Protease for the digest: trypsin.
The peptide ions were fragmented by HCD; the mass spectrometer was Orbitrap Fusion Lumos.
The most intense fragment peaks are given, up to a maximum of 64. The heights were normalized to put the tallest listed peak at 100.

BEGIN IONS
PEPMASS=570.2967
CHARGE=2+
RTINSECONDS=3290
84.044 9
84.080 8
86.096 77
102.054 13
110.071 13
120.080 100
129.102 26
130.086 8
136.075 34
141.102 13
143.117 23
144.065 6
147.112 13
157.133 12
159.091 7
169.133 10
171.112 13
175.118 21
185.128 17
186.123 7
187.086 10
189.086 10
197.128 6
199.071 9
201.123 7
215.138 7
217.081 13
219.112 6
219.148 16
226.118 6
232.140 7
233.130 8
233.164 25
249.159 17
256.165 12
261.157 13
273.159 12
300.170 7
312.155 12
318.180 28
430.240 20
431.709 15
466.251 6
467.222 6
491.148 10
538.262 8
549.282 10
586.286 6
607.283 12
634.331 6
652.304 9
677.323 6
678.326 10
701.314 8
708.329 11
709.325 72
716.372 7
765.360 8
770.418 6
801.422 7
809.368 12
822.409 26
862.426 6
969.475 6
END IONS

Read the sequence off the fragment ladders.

From precursor m/z 570.2967 and charge 2+, the neutral mass comes to 1138.579 Da.

Starting from water plus a proton (19.018), the y series reads from the C-terminus:
y1 175.118: +156.100 = R
y3 467.222: +292.104 = possibly E + Y (order not shown)
y4 538.262: +71.040 = A
y5 652.304: +114.042 = N
y6 709.325: +57.021 = G
y7 822.409: +113.084 = L/I
y8 969.475: +147.066 = F
Remaining mass between the last y ion and MH+: 170.11 = possibly A + V, or G + L/I (order not shown)

From the N-terminus, the b series, with one proton (1.007) as its origin:
b2 171.112: +170.105 = possibly A + V, or G + L/I (order not shown)
b3 318.180: +147.068 = F

Together the steps give (170.105 Da)FLGNA(292.104 Da)R, with each open stretch written as its mass. Read L as L or I.

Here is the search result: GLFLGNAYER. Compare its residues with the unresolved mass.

GL weighs 170.106, for the gap of 170.105.
YE weighs 292.106, for the gap of 292.104.
Whole peptide: calculated 1138.577 Da, measured 1138.579.

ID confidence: 99%
Identified fragments:
- Imm-F, 120.080
- Imm-L/I, 86.096
- y6, 709.325
- Imm-Y, 136.075
- b3, 318.180
- y7, 822.409
- int(LF-CO), 233.164
- a2, 143.117
- y1, 175.118
- b2, 171.112
- int(LF), 261.157
- Imm-E, 102.054
- Imm-E-H2O, 84.044
- y5, 652.304
- y4, 538.262
- b3-H2O, 300.170
- y8, 969.475
- y3, 467.222